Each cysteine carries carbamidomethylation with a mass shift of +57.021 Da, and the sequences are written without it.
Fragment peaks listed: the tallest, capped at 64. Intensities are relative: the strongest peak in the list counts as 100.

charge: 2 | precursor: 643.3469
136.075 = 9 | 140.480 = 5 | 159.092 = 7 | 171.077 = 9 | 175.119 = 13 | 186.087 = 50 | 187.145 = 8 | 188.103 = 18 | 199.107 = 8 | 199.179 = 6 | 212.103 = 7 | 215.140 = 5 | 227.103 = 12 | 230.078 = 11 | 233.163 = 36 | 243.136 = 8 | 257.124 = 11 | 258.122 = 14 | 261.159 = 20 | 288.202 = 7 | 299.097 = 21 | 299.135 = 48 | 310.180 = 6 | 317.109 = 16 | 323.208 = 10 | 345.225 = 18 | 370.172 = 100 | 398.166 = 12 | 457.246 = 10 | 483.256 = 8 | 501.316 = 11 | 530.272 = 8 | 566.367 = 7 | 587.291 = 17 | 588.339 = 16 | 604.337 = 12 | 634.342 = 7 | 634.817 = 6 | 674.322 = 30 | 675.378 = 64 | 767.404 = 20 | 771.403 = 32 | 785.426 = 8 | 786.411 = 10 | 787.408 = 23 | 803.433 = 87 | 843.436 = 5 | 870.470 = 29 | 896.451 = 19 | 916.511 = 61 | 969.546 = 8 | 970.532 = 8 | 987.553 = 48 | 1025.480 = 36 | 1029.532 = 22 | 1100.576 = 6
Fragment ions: 175.119 y1 +R; 288.202 y2 +L; 345.225 y3 +G; 501.316 y5 +GV; 588.339 y6 +S; 675.378 y7 +S; 803.433 y8 +Q; 916.511 y9 +L; 987.553 y10 +A; 171.077 b2 +[Acetyl]-AG; 299.135 b3 +Q; 370.172 b4 +A; 483.256 b5 +L; 785.426 y8-H2O; 786.411 y8-NH3; 969.546 y10-H2O; 970.532 y10-NH3; 634.342 precursor-H2O²⁺; 186.087 int. GQ; 257.124 int. GQA
Shortlist:
1) [Acetyl]-AGQALQSSGVGLR (near certain)
Modifications: acetylation on the N-terminus | Elemental formula: C53H92N18O19 | Bond coverage: 10 of 12 | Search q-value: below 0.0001 | Observed mass: 1284.679 Da | Stretches of unproven order: A1-G2, G9-V10
Likely co-fragmented peptide: WAIELSGPGGGSR (2+), giving 258.122 b2; 587.291 y7; 674.322 y8; 787.408 y9; 1029.532 y11; 1100.576 y12

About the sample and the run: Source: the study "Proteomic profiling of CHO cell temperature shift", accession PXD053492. Sample: Cricetulus griseus. Sample details: strain: CHO-K1 (monoclonal antibody producing); material: cells; medium: SFM-II; treatment: 37 °C (no shift). The protein sample was treated with trypsin for digestion. Spectra from Orbitrap Eclipse, fragmentation method HCD.